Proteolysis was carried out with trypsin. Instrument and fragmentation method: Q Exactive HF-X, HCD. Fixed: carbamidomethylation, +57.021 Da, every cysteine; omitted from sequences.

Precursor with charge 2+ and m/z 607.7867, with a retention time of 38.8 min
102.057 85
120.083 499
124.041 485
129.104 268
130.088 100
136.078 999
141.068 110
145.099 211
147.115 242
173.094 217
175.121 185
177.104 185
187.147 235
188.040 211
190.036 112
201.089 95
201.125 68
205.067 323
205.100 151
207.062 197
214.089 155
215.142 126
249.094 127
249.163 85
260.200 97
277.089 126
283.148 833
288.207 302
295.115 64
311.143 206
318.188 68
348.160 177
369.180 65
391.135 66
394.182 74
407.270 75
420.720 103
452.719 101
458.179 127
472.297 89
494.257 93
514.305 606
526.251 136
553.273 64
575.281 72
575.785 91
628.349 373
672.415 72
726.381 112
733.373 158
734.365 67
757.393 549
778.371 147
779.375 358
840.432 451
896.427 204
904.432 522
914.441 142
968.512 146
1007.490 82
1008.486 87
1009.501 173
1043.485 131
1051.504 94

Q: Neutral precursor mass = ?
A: M = (m/z − 1.00728) × 2 = 1213.559 Da.

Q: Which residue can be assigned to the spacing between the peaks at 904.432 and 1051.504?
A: The gap equals 147.072 and corresponds to phenylalanine (F), which has a residue mass of 147.068.

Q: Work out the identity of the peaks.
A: 175.121 is y1 +R, 288.207 is y2 +L, 514.305 is y4 +PE, 628.349 is y5 +N, 757.393 is y6 +E, 904.432 is y7 +M[+15.9949], 452.719 is y7(2+), 1051.504 is y8 +F, 526.251 is y8(2+), 311.143 is b2 +YF, 458.179 is b3 +M[+15.9949], 840.432 is y7-CH4SO, 420.720 is y7-CH4SO(2+), 494.257 is y8-CH4SO(2+), 394.182 is b3-CH4SO, 283.148 is a2, 575.785 is parent-CH4SO(2+), 249.094 is internal M[+15.9949]E-CO, 277.089 is internal M[+15.9949]E, 295.115 is internal FM[+15.9949], 391.135 is internal M[+15.9949]EN, 102.057 is imm E, 120.083 is imm F, 136.078 is imm Y

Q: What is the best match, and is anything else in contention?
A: YFM[+15.9949]ENPELR
How sure: 99%

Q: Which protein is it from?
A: Protein RecA (recA, A0AAW9K4X1, Carnobacterium maltaromaticum), residues 307 to 315.

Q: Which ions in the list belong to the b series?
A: b2 and b3.

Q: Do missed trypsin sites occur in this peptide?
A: None present.